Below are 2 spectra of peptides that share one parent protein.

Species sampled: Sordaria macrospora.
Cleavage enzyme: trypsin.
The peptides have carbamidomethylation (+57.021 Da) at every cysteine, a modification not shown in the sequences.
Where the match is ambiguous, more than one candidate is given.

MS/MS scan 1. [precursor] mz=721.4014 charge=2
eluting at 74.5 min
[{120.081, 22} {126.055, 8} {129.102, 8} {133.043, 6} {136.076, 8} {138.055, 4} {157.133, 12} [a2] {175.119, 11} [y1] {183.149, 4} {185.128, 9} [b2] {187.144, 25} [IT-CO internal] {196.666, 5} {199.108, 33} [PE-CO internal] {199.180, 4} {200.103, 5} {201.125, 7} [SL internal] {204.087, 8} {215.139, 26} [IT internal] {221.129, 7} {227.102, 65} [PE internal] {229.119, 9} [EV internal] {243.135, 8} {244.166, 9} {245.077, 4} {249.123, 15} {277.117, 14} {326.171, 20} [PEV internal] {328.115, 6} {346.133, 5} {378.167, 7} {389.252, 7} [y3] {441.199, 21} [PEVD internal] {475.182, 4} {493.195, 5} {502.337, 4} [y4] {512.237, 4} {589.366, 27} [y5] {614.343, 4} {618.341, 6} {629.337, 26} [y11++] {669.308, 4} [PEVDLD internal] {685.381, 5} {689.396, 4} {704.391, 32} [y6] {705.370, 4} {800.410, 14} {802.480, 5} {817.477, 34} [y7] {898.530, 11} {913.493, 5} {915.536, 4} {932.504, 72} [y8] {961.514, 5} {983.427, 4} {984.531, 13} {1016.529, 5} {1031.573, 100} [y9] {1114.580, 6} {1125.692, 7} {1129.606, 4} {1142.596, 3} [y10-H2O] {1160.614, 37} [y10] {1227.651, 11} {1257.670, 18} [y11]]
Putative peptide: LAPEVDLDSLITR 99%

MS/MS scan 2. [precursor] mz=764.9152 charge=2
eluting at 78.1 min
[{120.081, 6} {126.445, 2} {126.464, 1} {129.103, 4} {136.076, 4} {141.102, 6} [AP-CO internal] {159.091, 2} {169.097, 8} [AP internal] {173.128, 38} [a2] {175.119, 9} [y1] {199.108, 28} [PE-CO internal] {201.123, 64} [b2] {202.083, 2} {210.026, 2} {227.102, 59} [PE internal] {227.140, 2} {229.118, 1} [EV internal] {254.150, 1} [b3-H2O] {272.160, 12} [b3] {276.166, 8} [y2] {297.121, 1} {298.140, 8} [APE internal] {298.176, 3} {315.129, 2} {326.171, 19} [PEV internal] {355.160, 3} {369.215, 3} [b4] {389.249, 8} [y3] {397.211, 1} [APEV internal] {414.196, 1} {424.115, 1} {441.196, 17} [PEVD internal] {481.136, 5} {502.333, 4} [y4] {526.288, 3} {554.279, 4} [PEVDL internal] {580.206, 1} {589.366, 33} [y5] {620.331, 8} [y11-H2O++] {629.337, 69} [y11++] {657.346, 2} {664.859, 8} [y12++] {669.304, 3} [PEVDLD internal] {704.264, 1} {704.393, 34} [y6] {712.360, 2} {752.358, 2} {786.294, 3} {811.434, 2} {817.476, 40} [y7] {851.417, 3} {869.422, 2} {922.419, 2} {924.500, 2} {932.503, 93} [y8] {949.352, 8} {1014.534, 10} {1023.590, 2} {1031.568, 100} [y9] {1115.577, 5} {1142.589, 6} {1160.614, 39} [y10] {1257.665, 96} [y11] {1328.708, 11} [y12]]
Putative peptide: SLAPEVDLDSLITR 99%

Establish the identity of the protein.
26S proteasome regulatory subunit 6B homolog (SMACR_03700, A0A8S9A389).

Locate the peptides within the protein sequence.
SLAPEVDLDSLITR (354-367), LAPEVDLDSLITR (355-367).

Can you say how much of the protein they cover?
3% of the sequence (14 out of 421 residues).